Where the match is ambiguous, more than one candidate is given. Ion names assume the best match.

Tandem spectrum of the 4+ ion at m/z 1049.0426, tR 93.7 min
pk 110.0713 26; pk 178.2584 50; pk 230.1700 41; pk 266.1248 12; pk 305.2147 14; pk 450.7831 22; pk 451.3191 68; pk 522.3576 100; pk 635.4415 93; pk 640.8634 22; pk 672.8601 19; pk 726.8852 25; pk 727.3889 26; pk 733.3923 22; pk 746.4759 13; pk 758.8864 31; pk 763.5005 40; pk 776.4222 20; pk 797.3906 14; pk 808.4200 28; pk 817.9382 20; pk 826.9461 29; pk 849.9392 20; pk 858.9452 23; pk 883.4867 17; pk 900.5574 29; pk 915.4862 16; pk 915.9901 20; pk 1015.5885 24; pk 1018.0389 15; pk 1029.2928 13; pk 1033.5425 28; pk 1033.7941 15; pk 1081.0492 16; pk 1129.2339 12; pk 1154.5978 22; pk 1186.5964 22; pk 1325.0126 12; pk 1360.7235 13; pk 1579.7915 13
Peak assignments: 451.3191 (y1 +K[+304.2071]), 522.3576 (y2 +A), 635.4415 (y3 +I), 763.5005 (y4 +Q), 900.5574 (y5 +H), 450.7831 (y5++), 1015.5885 (y6 +D), 1360.7235 (y9 +MDV), 797.3906 (b4), 672.8601 (b6++ +K[+304.2071]D), 758.8864 (b8++ +GD), 808.4200 (b9++ +V), 858.9452 (b10++ +T), 915.4862 (b11++ +I), 746.4759 (y4-NH3), 733.3923 (b4-CH4SO), 849.9392 (b10-H2O++), 266.1248 (int. HQ), 110.0713 (imm(H)), 305.2147 (whole tag), 915.9901 (b11++ isotope)
Peptide call: [+304.2071]-MM[+15.9949]VDK[+304.2071]DGDVTITNDGATILSMMDVDHQIAK[+304.2071]
Estimated confidence: 0.55
Competing matches: [+304.2071]-M[+15.9949]MVDK[+304.2071]DGDVTITNDGATILSMMDVDHQIAK[+304.2071] 0.35
The site of the modification is ambiguous.

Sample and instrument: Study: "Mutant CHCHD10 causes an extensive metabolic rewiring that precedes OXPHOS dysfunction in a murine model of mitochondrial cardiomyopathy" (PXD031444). The sample derives from Mus musculus. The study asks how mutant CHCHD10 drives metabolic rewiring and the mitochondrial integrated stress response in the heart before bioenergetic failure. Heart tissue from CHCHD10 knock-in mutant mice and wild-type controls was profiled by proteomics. Digestion of the proteins employed trypsin. Peptides were fragmented with HCD and the spectra were recorded on Orbitrap Fusion Lumos.